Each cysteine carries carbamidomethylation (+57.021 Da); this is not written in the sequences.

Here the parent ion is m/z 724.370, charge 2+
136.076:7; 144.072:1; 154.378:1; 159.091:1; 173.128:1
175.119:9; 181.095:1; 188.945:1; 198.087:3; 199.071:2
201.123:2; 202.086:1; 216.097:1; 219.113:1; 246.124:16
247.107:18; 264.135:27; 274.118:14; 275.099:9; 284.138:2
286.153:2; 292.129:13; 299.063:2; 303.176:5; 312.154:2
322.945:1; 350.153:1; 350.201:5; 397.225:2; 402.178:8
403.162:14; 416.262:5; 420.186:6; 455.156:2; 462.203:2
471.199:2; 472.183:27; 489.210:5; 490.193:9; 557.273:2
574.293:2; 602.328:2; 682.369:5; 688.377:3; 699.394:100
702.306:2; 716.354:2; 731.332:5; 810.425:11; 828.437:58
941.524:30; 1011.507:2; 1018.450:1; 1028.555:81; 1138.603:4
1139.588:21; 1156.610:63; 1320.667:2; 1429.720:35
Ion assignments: y1 175.119 | y2 303.176 | y3 416.262 | y5 699.394 | y5++ 350.201 | y6 828.437 | y7 941.524 | y8 1028.555 | y9 1156.610 | b2 292.129 | b3 420.186 | y2-NH3 286.153 | y5-NH3 682.369 | y6-H2O 810.425 | y9-H2O 1138.603 | y9-NH3 1139.588 | b2-H2O 274.118 | b2-NH3 275.099 | b3-H2O 402.178 | b3-NH3 403.162 | b4-H2O 489.210 | b4-NH3 490.193 | b6-H2O 731.332 | a2 264.135 | SI-CO internal 173.128 | QS-H2O internal 198.087 | SI internal 201.123 | QS internal 216.097 | PW internal 284.138 | PWL internal 397.225 | immonium Y 136.076 | immonium W 159.091
Candidates: {"QYQSIEPWLQR": "99%"}
Monoisotopic mass: 1446.7256 Da | Bonds covered: 8 of 10 | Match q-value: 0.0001

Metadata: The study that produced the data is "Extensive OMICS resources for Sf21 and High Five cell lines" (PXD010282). Organisms in this study: Spodoptera frugiperda and Trichoplusia ni. Recorded for this sample: strain: High Five; material: cells; extract: tryptic peptides, high pH reversed-phase prefractionated; method: MaxQuant Andromeda peak list, HCD FTMS. Digested with trypsin. Multiply charged fragments may be listed at their singly charged m/z, since the data were charge-deconvoluted.